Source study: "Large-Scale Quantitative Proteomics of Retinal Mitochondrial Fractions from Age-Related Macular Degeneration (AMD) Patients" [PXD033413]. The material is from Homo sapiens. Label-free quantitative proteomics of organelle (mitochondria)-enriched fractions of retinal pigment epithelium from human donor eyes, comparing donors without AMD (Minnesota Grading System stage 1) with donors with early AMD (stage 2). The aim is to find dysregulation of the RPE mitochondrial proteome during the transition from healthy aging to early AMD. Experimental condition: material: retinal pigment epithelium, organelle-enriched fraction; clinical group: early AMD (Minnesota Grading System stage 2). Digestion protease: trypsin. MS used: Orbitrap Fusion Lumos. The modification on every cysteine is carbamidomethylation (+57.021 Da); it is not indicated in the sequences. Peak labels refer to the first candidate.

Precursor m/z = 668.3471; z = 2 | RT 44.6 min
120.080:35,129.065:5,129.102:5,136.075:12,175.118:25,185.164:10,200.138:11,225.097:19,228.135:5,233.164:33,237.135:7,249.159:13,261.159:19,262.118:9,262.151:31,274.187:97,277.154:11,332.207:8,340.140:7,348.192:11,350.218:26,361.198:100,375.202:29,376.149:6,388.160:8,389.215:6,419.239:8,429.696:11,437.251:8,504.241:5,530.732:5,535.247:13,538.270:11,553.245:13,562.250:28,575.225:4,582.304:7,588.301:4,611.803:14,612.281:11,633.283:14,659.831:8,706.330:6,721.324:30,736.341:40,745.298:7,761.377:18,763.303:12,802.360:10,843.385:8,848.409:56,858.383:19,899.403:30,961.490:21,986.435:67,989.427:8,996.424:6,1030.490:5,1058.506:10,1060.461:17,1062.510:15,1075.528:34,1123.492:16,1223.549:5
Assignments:
175.12	y1 +R
274.19	y2 +V
389.22	y3 +D
504.24	y4 +D
633.28	y5 +E
761.38	y6 +K
848.41	y7 +S
961.49	y8 +L
1075.53	y9 +N
538.27	y9 2+
611.80	y10 2+ +F
261.16	b2 +LF
375.20	b3 +N
1062.51	b9
1058.51	y9-NH3
233.16	a2
659.83	precursor-NH3 2+
120.08	imm(F)
Likeliest peptide: LFNLSKEDDVR
ID confidence: almost certain, 99%
PTMs: none
Elemental formula: C58H94N16O20
Calculated monoisotopic mass: 1334.6830 Da
Error: -2.5 ppm
Matched intensity: 39%
Bond coverage: 10 of 10
From protein: Small ribosomal subunit protein eS6 (RPS6, P62753)
Taxon: Homo sapiens
Further peaks fit a co-eluting peptide: LVHSYPYDWR, 2+, precursor 668.33. Ions: b3 350.22, y2 361.20, b4 437.25, y5 736.34, y6 899.40, y7 986.44, y8 1123.49